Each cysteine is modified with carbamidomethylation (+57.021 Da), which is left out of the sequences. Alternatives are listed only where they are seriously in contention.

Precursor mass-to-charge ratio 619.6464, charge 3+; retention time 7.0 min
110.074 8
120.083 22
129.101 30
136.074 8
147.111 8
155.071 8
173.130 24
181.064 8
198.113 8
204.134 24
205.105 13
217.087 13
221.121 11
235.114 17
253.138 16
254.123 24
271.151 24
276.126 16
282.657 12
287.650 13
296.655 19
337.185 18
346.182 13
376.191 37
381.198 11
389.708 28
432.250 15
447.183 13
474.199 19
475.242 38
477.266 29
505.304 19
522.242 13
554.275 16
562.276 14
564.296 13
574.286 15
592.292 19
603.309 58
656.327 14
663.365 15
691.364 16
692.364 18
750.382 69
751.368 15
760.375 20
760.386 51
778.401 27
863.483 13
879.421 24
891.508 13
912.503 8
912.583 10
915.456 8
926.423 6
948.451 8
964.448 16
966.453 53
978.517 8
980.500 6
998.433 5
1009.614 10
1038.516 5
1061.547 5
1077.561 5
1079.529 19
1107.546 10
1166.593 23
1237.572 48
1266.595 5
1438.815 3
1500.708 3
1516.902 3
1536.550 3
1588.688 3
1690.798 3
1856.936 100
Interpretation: NRPHSVSISEFGAVGDGK
How sure: high, 99%
Alternatives: -
PTMs: none | Elemental formula: C79H125N25O27 | Share of listed intensity explained: 63% | Bond coverage: 13 of 17 | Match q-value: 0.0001 | Precursor neutral mass: 1855.917 Da | Order taken from the database: N1-R2, P3-H4, V14-D16
Peak labels: 147.11: y1 | 204.13: y2 | 475.24: y5 | 603.31: y7 | 750.38: y8 | 879.42: y9 | 966.45: y10 | 1079.53: y11 | 271.15: b2 | 253.14: b4++ | 592.29: b5 | 296.66: b5++ | 691.36: b6 | 346.18: b6++ | 778.40: b7 | 389.71: b7++ | 978.52: b9 | 1107.55: b10 | 554.28: b10++ | 656.33: b12++ | 129.10: y1-H2O | 948.45: y10-H2O | 1061.55: y11-H2O | 254.12: b2-NH3 | 574.29: b5-H2O | 287.65: b5-H2O++ | 337.19: b6-H2O++ | 760.39: b7-H2O | 1237.57: b11-NH3 | 564.30: a5 | 663.37: a6 | 1856.94: precursor | 120.08: F immonium

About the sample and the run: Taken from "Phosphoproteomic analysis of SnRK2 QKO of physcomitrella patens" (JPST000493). Conditions of this sample: organism: Physcomitrella patens. The peptides result from digestion with trypsin. These spectra were measured on TripleTOF 5600.